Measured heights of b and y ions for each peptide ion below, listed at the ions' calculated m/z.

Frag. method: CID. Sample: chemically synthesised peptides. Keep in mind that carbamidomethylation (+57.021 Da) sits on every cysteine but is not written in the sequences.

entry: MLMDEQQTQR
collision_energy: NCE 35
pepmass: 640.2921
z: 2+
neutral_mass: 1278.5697
mz_values: [245.132, 303.178, 330.675, 376.172, 395.196, 404.225, 452.710, 491.199, 518.230, 532.284, 574.772, 620.242, 660.342, 748.300, 789.385, 876.359, 904.412, 977.407, 1035.452, 1105.465, 1148.536]
intensity_values: [28, 14, 4, 14, 2, 40, 4, 18, 70, 34, 30, 14, 37, 13, 38, 22, 86, 9, 100, 14, 4]
ion: ["b2", "y2", "y5 2+", "b3", "y6 2+", "y3", "y7 2+", "b4", "y8 2+", "y4", "y9 2+", "b5", "y5", "b6", "y6", "b7", "y7", "b8", "y8", "b9", "y9"]

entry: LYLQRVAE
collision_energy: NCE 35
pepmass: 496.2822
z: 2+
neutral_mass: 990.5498
mz_values: [148.060, 219.098, 277.155, 318.166, 358.208, 390.239, 422.756, 439.740, 474.267, 518.297, 602.326, 674.398, 715.410, 773.467, 844.504, 878.473]
intensity_values: [10, 19, 52, 4, 12, 13, 41, 5, 21, 5, 30, 9, 100, 32, 31, 6]
ion: ["y1", "y2", "b2", "y3", "y6 2+", "b3", "b7 2+", "y7 2+", "y4", "b4", "y5", "b5", "y6", "b6", "b7", "y7"]

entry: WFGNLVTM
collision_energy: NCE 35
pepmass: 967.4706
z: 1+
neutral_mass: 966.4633
mz_values: [334.155, 391.176, 505.219, 618.303, 634.323, 717.372, 781.391, 818.420]
intensity_values: [2, 1, 5, 27, 5, 100, 2, 21]
ion: ["b2", "b3", "b4", "b5", "y6", "b6", "y7", "b7"]

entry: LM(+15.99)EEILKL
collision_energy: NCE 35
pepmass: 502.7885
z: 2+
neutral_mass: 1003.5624
mz_values: [243.686, 260.197, 261.127, 308.207, 373.281, 390.169, 437.241, 446.246, 486.365, 519.212, 615.408, 632.296, 744.450, 745.380, 873.475, 891.486]
intensity_values: [17, 44, 37, 1, 26, 17, 100, 45, 33, 9, 17, 30, 79, 99, 31, 15]
ion: ["y4 2+", "y2", "b2", "y5 2+", "y3", "b3", "b7 2+", "y7 2+", "y4", "b4", "y5", "b5", "y6", "b6", "b7", "y7"]

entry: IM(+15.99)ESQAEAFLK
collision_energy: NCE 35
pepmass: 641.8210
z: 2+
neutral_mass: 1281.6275
mz_values: [260.197, 261.127, 390.169, 407.265, 477.201, 478.302, 511.761, 585.279, 605.260, 607.345, 676.297, 678.382, 805.340, 806.441, 876.377, 893.473, 1022.515, 1023.445, 1136.529, 1169.551]
intensity_values: [8, 24, 13, 13, 6, 21, 1, 56, 8, 14, 4, 24, 6, 18, 8, 38, 100, 50, 7, 4]
ion: ["y2", "b2", "b3", "y3", "b4", "y4", "y9 2+", "y10 2+", "b5", "y5", "b6", "y6", "b7", "y7", "b8", "y8", "y9", "b9", "b10", "y10"]

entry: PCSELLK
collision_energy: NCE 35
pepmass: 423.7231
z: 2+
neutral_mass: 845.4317
mz_values: [147.113, 258.091, 260.197, 345.123, 373.281, 375.197, 474.165, 502.324, 587.249, 589.356, 700.333, 749.386]
intensity_values: [23, 35, 10, 7, 21, 4, 23, 6, 26, 100, 30, 78]
ion: ["y1", "b2", "y2", "b3", "y3", "y6 2+", "b4", "y4", "b5", "y5", "b6", "y6"]

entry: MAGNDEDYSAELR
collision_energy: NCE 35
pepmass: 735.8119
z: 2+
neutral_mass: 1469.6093
mz_values: [260.106, 288.203, 374.149, 417.246, 488.283, 489.176, 491.727, 549.241, 575.315, 606.262, 618.219, 634.773, 670.292, 738.378, 853.405, 896.309, 982.448, 983.341, 1054.378, 1097.475, 1183.421, 1211.517, 1268.539, 1296.505, 1339.576]
intensity_values: [4, 34, 9, 29, 36, 27, 1, 2, 100, 6, 20, 43, 44, 5, 91, 16, 73, 23, 6, 48, 16, 15, 59, 9, 5]
ion: ["b3", "y2", "b4", "y3", "y4", "b5", "y8 2+", "y9 2+", "y5", "y10 2+", "b6", "y11 2+", "y12 2+", "y6", "y7", "b8", "y8", "b9", "b10", "y9", "b11", "y10", "y11", "b12", "y12"]

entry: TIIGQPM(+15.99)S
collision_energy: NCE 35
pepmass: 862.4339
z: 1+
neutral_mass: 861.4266
mz_values: [328.223, 350.138, 478.197, 513.303, 535.218, 610.356, 648.302, 757.391]
intensity_values: [2, 100, 3, 20, 9, 2, 31, 11]
ion: ["b3", "y3", "y4", "b5", "y5", "b6", "y6", "b7"]

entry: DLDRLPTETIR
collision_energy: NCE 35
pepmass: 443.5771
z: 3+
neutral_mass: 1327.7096
mz_values: [229.118, 288.203, 307.169, 344.145, 355.695, 358.701, 389.251, 406.219, 415.243, 470.740, 493.293, 500.246, 518.293, 550.807, 613.330, 619.341, 716.394, 811.431]
intensity_values: [40, 4, 4, 4, 5, 20, 9, 13, 4, 11, 5, 7, 9, 100, 16, 5, 4, 2]
ion: ["b2", "y2", "b5 2+", "b3", "b6 2+", "y6 2+", "y3", "b7 2+", "y7 2+", "b8 2+", "y8 2+", "b4", "y4", "y9 2+", "b5", "y5", "y6", "b7"]

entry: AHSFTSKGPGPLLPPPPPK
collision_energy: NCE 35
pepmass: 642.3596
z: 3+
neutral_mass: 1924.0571
mz_values: [209.103, 244.166, 296.135, 316.692, 341.218, 438.271, 443.204, 478.302, 534.267, 535.324, 544.251, 555.340, 583.850, 590.809, 631.283, 632.377, 647.898, 691.414, 695.878, 741.938, 744.404, 745.461, 759.378, 792.930, 815.472, 816.400, 841.457, 858.988, 955.598, 1067.527, 1109.672, 1166.693]
intensity_values: [15, 2, 4, 2, 3, 7, 2, 3, 1, 4, 2, 4, 6, 4, 60, 28, 2, 4, 1, 9, 3, 4, 2, 3, 59, 17, 4, 100, 2, 1, 2, 3]
ion: ["b2", "y2", "b3", "y6 2+", "y3", "y4", "b4", "y9 2+", "b11 2+", "y5", "b5", "y11 2+", "y12 2+", "b12 2+", "b6", "y6", "y13 2+", "y14 2+", "b14 2+", "y15 2+", "b15 2+", "y7", "b7", "b16 2+", "y16 2+", "b8", "b17 2+", "y17 2+", "y9", "b11", "y11", "y12"]

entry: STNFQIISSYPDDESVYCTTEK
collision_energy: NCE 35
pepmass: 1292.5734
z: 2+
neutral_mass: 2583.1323
mz_values: [478.251, 578.257, 638.281, 673.774, 691.341, 801.345, 804.425, 847.349, 891.457, 900.413, 978.489, 987.445, 1067.978, 1116.488, 1141.552, 1198.534, 1231.515, 1238.605, 1249.057, 1346.542, 1353.632, 1443.594, 1468.659, 1597.702, 1606.658, 1693.690, 1780.722, 1783.802, 1893.806, 1946.865]
intensity_values: [1, 1, 5, 3, 6, 12, 4, 2, 2, 3, 4, 7, 2, 5, 9, 2, 4, 2, 5, 1, 2, 100, 2, 1, 29, 16, 46, 4, 16, 2]
ion: ["y4", "b5", "y5", "y11 2+", "b6", "y6", "b7", "y14 2+", "b8", "y7", "b9", "y8", "y18 2+", "y9", "b10", "y20 2+", "y10", "b11", "y21 2+", "y11", "b12", "y12", "b13", "b14", "y13", "y14", "y15", "b16", "y16", "b17"]